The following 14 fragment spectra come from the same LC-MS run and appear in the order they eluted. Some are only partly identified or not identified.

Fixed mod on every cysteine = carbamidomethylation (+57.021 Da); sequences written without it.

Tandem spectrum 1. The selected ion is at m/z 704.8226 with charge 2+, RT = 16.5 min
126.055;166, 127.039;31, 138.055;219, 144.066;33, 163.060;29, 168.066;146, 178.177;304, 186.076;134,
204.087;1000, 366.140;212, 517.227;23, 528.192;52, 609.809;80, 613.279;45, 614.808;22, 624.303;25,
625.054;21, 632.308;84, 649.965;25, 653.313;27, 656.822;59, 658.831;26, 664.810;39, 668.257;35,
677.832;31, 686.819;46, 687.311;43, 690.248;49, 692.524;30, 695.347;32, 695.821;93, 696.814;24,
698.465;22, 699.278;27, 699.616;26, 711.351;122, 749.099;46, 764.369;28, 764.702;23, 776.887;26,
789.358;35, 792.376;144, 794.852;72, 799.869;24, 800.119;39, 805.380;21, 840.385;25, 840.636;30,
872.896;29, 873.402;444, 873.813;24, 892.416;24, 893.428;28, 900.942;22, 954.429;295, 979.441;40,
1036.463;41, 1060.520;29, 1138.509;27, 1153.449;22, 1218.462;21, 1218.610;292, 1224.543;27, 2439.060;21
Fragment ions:
m/z 805.380: y(9)
m/z 892.416: y(10) +S
m/z 979.441: y(11) +S
m/z 1036.463: y(12) +G
m/z 1224.543: y(14) +ST
m/z 517.227: b(6)
m/z 695.821: precursor-H2O^2+
Match: SPSTGSSGSSSSPGAR
How sure: 80%

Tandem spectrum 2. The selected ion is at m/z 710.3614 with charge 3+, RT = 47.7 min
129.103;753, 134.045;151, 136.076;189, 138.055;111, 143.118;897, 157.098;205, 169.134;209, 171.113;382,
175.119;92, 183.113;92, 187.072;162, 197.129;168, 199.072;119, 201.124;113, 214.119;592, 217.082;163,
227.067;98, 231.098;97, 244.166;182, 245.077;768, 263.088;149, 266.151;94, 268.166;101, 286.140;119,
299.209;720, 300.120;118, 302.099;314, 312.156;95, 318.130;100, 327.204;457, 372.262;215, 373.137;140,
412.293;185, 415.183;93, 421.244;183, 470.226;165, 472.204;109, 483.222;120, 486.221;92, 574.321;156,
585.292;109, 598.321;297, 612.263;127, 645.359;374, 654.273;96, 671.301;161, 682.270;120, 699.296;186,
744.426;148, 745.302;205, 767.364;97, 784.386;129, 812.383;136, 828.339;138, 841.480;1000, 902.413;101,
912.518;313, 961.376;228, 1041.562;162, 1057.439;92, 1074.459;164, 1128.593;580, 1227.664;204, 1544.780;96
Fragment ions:
m/z 244.166: y(2) +PK
m/z 372.262: y(3) +K
m/z 574.321: y(5) +SD
m/z 645.359: y(6) +A
m/z 744.426: y(7) +V
m/z 841.480: y(8) +P
m/z 421.244: y(8)^2+
m/z 912.518: y(9) +A
m/z 1041.562: y(10) +E
m/z 1128.593: y(11) +S
m/z 1227.664: y(12) +V
m/z 1544.780: y(15) +STE
m/z 171.113: b(2) +VA
m/z 286.140: b(3) +D
m/z 472.204: b(5) +GQ(+0.98)
m/z 585.292: b(6) +I
m/z 902.413: b(9) +STE
m/z 129.103: y(1)-H2O
m/z 143.118: a(2)
m/z 268.166: int. APV
m/z 300.120: int. STE-H2O
m/z 302.099: int. DGQ(+0.98)
m/z 318.130: int. STE
m/z 373.137: int. ADGQ(+0.98)
m/z 415.183: int. DGQ(+0.98)I
m/z 470.226: int. PVASD
m/z 598.321: int. PVASDK
Match: VADGQ(+0.98)ISTEVSEAPVASDKPK
How sure: 95%
Theoretical neutral mass: 2128.0536 Da
Share of listed intensity explained: 51%
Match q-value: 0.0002

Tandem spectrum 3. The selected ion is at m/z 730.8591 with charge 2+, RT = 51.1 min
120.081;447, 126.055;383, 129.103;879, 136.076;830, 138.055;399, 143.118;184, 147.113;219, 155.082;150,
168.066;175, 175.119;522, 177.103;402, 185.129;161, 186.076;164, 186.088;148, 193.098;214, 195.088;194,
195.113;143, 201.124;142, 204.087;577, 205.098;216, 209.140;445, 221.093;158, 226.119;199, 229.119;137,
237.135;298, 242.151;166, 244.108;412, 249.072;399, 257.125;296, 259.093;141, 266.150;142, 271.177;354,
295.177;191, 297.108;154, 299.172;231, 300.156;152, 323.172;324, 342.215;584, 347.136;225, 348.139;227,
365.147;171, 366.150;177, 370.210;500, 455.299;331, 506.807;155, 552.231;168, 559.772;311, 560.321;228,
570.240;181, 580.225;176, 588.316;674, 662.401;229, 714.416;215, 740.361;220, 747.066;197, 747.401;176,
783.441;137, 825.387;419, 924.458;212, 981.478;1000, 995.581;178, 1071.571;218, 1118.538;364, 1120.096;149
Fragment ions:
m/z 175.119: y(1) +R
m/z 825.387: y(8)
m/z 924.458: y(9) +V
m/z 981.478: y(10) +G
m/z 1118.538: y(11) +H
m/z 559.772: y(11)^2+
m/z 244.108: b(2) +GW
m/z 120.081: F immonium
Match: GWVHGVSFSASGNR
How sure: 90%
Theoretical neutral mass: 1459.6957 Da
Share of listed intensity explained: 20%
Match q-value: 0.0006

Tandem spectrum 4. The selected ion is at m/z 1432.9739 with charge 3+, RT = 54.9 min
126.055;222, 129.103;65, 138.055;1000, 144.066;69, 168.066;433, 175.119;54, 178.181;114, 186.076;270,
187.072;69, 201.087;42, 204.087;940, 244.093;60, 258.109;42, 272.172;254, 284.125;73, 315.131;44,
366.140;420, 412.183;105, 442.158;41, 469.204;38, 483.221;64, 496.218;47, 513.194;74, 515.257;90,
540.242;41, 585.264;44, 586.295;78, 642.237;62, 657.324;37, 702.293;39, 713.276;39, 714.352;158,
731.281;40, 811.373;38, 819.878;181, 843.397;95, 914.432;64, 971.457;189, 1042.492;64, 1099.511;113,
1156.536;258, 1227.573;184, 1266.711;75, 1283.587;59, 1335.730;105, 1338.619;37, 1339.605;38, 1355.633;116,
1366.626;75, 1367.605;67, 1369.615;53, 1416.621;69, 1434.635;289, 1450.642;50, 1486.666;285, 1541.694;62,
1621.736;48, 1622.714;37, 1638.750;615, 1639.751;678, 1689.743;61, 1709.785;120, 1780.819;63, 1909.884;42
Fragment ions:
m/z 187.072: b(2) +DA
m/z 244.093: b(3) +G
m/z 315.131: b(4) +A
m/z 129.103: y(1)-H2O
Match: DAGAQQSPQGSSDGHGEAPSTSSTAGSSSVPDLPGYYFDPEKK
How sure: 55%

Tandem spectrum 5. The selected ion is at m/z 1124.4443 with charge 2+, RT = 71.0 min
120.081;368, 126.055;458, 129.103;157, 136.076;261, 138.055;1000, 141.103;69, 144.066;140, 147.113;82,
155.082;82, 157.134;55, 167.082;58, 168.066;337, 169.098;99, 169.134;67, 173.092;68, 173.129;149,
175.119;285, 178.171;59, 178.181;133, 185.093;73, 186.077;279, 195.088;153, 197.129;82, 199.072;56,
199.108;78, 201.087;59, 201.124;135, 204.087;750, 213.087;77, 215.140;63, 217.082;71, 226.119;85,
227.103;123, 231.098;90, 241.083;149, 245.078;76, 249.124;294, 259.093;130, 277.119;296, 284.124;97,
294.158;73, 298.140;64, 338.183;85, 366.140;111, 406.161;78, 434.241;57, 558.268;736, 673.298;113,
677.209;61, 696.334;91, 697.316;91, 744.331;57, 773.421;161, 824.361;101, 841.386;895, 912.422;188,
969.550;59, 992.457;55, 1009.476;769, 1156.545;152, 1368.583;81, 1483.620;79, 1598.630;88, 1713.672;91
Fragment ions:
m/z 175.119: y(1) +R
m/z 338.183: y(2) +Y
m/z 558.268: y(4) +GY
m/z 673.298: y(5) +D
m/z 744.331: y(6) +A
m/z 841.386: y(7) +P
m/z 912.422: y(8) +A
m/z 1009.476: y(9) +P
m/z 1156.545: y(10) +F
m/z 1368.583: y(12) +D(-18.01)D
m/z 1483.620: y(13) +D
m/z 1598.630: y(14) +D
m/z 1713.672: y(15) +D
m/z 277.119: b(2) +FE
m/z 406.161: b(3) +E
m/z 824.361: y(7)-NH3
m/z 992.457: y(9)-NH3
m/z 249.124: a(2)
m/z 141.103: int. PA-CO
m/z 169.098: int. PA
m/z 217.082: int. ED-CO
m/z 231.098: int. EE-CO
m/z 241.083: int. EE-H2O
m/z 245.078: int. ED
m/z 259.093: int. EE
m/z 284.124: int. PAD
m/z 120.081: F immonium
m/z 136.076: Y immonium
Match: FEEEDDDD(-18.01)DFPAPADGYYR
How sure: 40%
Next best: FEEEDDDDD(-18.01)FPAPADGYYR (prob. 40%); FEEEDDD(-18.01)DDFPAPADGYYR (prob. 5%)
The peaks do not settle the modification site.

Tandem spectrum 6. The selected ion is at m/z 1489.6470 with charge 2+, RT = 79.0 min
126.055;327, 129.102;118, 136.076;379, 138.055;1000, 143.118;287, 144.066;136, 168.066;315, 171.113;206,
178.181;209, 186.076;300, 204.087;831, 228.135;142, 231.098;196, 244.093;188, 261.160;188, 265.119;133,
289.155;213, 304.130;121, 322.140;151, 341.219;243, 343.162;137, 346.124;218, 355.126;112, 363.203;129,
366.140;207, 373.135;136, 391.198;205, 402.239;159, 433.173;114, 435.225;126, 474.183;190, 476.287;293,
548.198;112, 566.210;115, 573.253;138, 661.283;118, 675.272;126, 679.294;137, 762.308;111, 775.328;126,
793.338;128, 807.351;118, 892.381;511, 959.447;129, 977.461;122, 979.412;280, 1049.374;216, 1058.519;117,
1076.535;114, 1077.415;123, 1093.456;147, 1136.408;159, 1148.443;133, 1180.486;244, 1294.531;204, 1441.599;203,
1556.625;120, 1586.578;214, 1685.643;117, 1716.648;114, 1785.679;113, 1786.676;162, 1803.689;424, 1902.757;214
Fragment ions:
m/z 892.381: y(9)
m/z 979.412: y(10) +S
m/z 1093.456: y(11) +N
m/z 1180.486: y(12) +S
m/z 1294.531: y(13) +N
m/z 1441.599: y(14) +F
m/z 1556.625: y(15) +D
m/z 1716.648: y(16) +C
m/z 1803.689: y(17) +S
m/z 1902.757: y(18) +V
m/z 171.113: b(2) +GI
m/z 341.219: b(4) +LG
m/z 977.461: b(9)
m/z 1076.535: b(10) +V
m/z 1785.679: y(17)-H2O
m/z 1786.676: y(17)-NH3
m/z 959.447: b(9)-H2O
m/z 1058.519: b(10)-H2O
m/z 143.118: a(2)
m/z 244.093: int. DAG
m/z 304.130: int. GYT-H2O
m/z 322.140: int. GYT
m/z 343.162: int. DQV
m/z 346.124: int. TED
m/z 355.126: int. EDQ-H2O
m/z 373.135: int. EDQ
m/z 435.225: int. LGYT
m/z 474.183: int. TEDQ
m/z 136.076: Y immonium
Match: GILGYTEDQVVSCDFNSNSHSSTFDAGA
How sure: 90%
Theoretical neutral mass: 2977.2672 Da
Share of listed intensity explained: 44%
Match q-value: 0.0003

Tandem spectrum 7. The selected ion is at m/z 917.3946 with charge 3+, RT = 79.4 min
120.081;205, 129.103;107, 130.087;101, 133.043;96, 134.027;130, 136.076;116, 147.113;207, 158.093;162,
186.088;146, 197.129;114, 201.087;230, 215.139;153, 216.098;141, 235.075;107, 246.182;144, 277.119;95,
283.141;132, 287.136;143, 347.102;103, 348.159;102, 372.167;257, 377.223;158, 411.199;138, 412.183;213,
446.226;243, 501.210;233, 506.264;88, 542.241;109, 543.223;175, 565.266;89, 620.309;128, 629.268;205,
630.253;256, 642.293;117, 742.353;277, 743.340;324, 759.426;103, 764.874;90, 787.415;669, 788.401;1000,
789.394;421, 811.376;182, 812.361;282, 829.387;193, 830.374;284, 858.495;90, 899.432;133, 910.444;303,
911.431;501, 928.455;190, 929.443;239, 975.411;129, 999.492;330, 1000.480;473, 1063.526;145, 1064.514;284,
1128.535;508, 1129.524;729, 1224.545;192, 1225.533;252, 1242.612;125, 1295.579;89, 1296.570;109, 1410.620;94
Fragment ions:
m/z 372.167: b(3) +AYH
m/z 501.210: b(4) +E
m/z 629.268: b(5) +Q
m/z 742.353: b(6) +L
m/z 829.387: b(7) +S
m/z 928.455: b(8) +V
m/z 999.492: b(9) +A
m/z 1128.535: b(10) +E
m/z 811.376: b(7)-H2O
m/z 812.361: b(7)-NH3
m/z 910.444: b(8)-H2O
m/z 911.431: b(8)-NH3
m/z 120.081: F immonium
m/z 133.043: C(cam) immonium
m/z 136.076: Y immonium
Match: AYHEQLSVAEITS(+79.97)SCFEPNNQM(+15.99)V
How sure: 35%
Next best: AYHEQLSVAEIT(+79.97)SSCFEPNNQM(+15.99)V (prob. 30%); AYHEQLSVAEITSS(+79.97)CFEPNNQM(+15.99)V (prob. 25%)
The peaks do not settle the modification site.

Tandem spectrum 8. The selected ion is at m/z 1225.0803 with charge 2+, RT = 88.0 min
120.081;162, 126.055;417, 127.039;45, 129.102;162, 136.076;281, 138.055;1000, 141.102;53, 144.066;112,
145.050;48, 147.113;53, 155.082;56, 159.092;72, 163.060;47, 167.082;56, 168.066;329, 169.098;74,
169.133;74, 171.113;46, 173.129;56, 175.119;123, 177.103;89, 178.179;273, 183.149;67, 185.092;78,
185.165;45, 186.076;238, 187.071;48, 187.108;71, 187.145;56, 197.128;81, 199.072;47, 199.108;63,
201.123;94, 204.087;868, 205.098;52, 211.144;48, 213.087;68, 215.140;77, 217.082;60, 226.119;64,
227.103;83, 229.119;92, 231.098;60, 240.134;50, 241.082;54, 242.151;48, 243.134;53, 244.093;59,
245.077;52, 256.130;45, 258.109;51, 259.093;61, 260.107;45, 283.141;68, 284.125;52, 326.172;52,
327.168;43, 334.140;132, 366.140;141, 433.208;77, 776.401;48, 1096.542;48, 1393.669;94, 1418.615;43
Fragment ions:
m/z 147.113: y(1) +K
m/z 776.401: y(6)
m/z 1393.669: y(11)
m/z 205.098: b(2) +GF
m/z 334.140: b(3) +E
m/z 433.208: b(4) +V
m/z 129.102: y(1)-H2O
m/z 177.103: a(2)
m/z 120.081: F immonium
m/z 136.076: Y immonium
Match: GFEVVYMTEPIDEYCVQ(+0.98)QLK
How sure: 30%
Next best: GFEVVYMTEPIDEYCVQQ(+0.98)LK (prob. 20%)
The peaks do not settle the modification site.

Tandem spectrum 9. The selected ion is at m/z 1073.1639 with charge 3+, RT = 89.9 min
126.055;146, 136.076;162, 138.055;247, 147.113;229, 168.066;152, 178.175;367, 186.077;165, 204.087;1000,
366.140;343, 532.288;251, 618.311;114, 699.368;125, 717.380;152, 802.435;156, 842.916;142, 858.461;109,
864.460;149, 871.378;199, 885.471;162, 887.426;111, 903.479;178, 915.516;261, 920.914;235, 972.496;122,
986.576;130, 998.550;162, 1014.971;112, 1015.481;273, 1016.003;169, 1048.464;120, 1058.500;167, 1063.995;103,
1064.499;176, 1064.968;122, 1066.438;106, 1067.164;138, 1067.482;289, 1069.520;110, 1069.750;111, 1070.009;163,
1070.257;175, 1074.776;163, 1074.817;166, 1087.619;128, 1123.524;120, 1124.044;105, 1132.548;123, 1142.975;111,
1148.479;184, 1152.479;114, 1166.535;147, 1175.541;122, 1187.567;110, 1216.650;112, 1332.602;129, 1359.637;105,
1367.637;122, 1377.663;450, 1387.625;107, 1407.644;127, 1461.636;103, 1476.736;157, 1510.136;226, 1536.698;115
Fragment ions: nothing assigned
Match: unknown

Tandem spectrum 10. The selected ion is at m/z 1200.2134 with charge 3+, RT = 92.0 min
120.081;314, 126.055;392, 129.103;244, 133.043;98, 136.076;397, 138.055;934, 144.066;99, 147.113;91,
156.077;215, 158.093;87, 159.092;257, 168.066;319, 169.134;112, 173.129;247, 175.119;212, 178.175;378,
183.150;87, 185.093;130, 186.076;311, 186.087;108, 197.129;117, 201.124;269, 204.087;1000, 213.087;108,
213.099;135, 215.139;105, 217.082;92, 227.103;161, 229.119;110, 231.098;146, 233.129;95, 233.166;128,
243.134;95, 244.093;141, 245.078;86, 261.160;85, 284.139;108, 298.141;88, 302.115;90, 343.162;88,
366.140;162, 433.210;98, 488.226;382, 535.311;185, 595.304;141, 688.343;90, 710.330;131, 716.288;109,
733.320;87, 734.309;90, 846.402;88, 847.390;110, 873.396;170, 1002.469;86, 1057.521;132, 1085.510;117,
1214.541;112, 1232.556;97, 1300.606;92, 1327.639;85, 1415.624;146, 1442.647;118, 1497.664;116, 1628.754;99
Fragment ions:
m/z 175.119: y(1) +R
m/z 535.311: y(4) +GFR
m/z 1232.556: y(21)^2+
m/z 158.093: y(1)-NH3
m/z 488.226: y(8)-H2O^2+
m/z 298.141: b(3)-NH3
m/z 873.396: b(8)-H2O
m/z 120.081: F immonium
m/z 136.076: Y immonium
Match: KADYQAVDDEIEANIEEIDAN(+0.98)EEDIDDGFRR
How sure: 20%
Next best: KADYQAVDDEIEANIEEIDANEEDIDDGFRR at M+1 (prob. 15%); KADYQAVDDEIEAN(+0.98)IEEIDANEEDIDDGFRR (prob. 15%)

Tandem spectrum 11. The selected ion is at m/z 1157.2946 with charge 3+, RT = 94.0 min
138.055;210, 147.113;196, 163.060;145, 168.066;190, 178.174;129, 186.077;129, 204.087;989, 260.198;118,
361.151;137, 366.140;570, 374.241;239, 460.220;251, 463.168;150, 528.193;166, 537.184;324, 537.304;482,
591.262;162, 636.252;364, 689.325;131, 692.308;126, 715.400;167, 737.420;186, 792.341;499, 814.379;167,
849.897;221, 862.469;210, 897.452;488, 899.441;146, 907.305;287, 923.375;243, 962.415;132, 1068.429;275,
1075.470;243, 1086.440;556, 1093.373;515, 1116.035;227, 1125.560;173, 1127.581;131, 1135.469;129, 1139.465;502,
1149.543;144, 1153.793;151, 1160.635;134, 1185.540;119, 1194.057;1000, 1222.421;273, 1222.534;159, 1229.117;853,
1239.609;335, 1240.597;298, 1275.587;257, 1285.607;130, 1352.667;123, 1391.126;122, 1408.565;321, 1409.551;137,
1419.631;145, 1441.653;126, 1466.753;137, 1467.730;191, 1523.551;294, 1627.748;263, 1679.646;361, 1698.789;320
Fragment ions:
m/z 147.113: y(1) +K
m/z 715.400: y(7)
m/z 862.469: y(8) +F
m/z 1160.635: y(11) +QAV
Match: IKQDSNLIGPEGGVLSSTVVSQVQAVFPEGALTK at M+1
How sure: 40%
Next best: IKQDSNLIGPEGGVLSSTVVSQ(+0.98)VQAVFPEGALTK (prob. 5%)

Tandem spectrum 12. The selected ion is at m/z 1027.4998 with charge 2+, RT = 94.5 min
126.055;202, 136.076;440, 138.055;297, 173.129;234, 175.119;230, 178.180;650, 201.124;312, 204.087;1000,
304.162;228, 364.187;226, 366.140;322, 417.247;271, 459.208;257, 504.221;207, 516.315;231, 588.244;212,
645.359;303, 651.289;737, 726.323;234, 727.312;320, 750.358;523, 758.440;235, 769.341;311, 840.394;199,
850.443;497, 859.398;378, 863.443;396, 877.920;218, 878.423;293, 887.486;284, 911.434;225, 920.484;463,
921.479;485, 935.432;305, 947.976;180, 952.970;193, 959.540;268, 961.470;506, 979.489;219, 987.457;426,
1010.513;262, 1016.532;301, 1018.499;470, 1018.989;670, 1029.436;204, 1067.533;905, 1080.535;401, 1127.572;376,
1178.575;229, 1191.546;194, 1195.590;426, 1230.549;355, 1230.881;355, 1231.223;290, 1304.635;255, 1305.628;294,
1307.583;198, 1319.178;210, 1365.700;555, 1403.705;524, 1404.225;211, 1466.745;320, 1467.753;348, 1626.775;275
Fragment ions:
m/z 504.221: y(5)
m/z 651.289: y(6) +F
m/z 750.358: y(7) +V
m/z 863.443: y(8) +L
m/z 1010.513: y(9) +F
m/z 1067.533: y(10) +G
m/z 1195.590: y(11) +Q
m/z 1365.700: y(13) +GL
m/z 1466.745: y(14) +T
m/z 1626.775: y(15) +C
m/z 877.920: y(16)^2+ +Q
m/z 935.432: y(17)^2+ +D
m/z 588.244: b(5)
m/z 859.398: b(8) +TGL
m/z 987.457: b(9) +Q
m/z 1191.546: b(11) +GF
m/z 1304.635: b(12) +L
m/z 1403.705: b(13) +V
m/z 961.470: b(17)^2+
m/z 1178.575: y(11)-NH3
m/z 1018.989: precursor-NH3^2+
m/z 417.247: int. GFLV
m/z 878.423: y(16)^2+ 13C
m/z 1305.628: b(12) 13C
m/z 1467.753: y(14) 13C
Match: LADQCTGLQGFLVFHSFGG
How sure: 99%
Theoretical neutral mass: 2052.9727 Da
Share of listed intensity explained: 44%
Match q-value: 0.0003

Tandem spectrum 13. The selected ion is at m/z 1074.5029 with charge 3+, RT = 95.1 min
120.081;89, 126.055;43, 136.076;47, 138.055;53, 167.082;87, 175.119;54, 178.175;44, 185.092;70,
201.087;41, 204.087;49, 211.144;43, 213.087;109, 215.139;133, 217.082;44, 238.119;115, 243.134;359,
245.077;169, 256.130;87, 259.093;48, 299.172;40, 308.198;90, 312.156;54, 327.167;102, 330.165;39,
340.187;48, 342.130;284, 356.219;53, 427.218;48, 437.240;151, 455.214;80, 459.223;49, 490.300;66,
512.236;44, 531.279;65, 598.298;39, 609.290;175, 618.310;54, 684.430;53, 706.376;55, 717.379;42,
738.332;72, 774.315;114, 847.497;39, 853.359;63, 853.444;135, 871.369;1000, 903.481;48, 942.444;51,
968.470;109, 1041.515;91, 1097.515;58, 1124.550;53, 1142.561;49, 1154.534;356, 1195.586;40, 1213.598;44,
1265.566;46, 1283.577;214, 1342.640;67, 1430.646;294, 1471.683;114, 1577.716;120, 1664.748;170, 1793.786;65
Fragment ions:
m/z 774.315: y(7)
m/z 871.369: y(8) +P
m/z 942.444: b(9)
m/z 1041.515: b(10) +V
m/z 1142.561: b(11) +T
m/z 1213.598: b(12) +A
m/z 1342.640: b(13) +E
m/z 1471.683: b(14) +E
m/z 245.077: y(2)-H2O
m/z 853.359: y(8)-H2O
m/z 1124.550: b(11)-H2O
m/z 1195.586: b(12)-H2O
m/z 238.119: int. PSA-H2O
m/z 256.130: int. PSA
m/z 308.198: int. IPP
m/z 312.156: int. VPD
m/z 327.167: int. PSAA
m/z 330.165: int. EVT
m/z 340.187: int. EIP
m/z 342.130: int. PDE
m/z 437.240: int. EIPP
m/z 455.214: int. PDEI
m/z 512.236: int. PLEGD
m/z 609.290: int. PPLEGD
Match: LGLGIDEDEVTAEEPSAAVPDEIPPLEGDED
How sure: 90%
Theoretical neutral mass: 3220.4671 Da
Share of listed intensity explained: 46%
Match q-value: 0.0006

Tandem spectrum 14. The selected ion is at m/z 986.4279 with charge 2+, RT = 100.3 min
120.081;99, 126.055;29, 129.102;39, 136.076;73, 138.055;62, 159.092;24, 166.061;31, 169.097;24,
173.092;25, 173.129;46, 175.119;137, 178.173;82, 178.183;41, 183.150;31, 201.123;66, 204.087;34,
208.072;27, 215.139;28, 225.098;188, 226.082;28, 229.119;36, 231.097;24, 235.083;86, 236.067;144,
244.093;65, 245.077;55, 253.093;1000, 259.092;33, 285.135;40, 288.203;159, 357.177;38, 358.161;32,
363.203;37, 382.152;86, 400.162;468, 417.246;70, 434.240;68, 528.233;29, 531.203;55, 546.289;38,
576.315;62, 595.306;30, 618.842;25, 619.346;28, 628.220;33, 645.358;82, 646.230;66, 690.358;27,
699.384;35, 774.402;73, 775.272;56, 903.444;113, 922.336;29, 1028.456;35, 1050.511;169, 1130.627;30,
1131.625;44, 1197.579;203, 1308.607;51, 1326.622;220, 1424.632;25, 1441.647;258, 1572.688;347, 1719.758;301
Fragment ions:
m/z 175.119: y(1) +R
m/z 288.203: y(2) +I
m/z 417.246: y(3) +E
m/z 546.289: y(4) +E
m/z 645.358: y(5) +V
m/z 774.402: y(6) +Q(+0.98)
m/z 903.444: y(7) +E
m/z 1050.511: y(8) +F
m/z 1197.579: y(9) +F
m/z 1326.622: y(10) +E
m/z 1441.647: y(11) +D
m/z 1572.688: y(12) +M
m/z 1719.758: y(13) +F
m/z 253.093: b(2) +DH
m/z 400.162: b(3) +F
m/z 531.203: b(4) +M
m/z 646.230: b(5) +D
m/z 775.272: b(6) +E
m/z 922.336: b(7) +F
m/z 1308.607: y(10)-H2O
m/z 1424.632: y(11)-NH3
m/z 235.083: b(2)-H2O
m/z 382.152: b(3)-H2O
m/z 628.220: b(5)-H2O
m/z 225.098: a(2)
m/z 201.123: int. Q(+0.98)V-CO
m/z 229.119: int. Q(+0.98)V
m/z 231.097: int. EQ(+0.98)-CO
m/z 245.077: int. DE
m/z 259.092: int. EQ(+0.98)
m/z 285.135: int. HF
m/z 358.161: int. EQ(+0.98)V
m/z 120.081: F immonium
Match: DHFMDEFFEQ(+0.98)VEEIR
How sure: 99%
Theoretical neutral mass: 1970.8356 Da
Share of listed intensity explained: 78%
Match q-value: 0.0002

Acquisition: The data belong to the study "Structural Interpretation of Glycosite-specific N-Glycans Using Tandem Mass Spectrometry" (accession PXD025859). Sample conditions: organism: Mus musculus; material: brain; treatment: sialidase. The peptides come from proteins digested with trypsin. The instrument in this experiment was Orbitrap Fusion Lumos; ions were fragmented by HCD.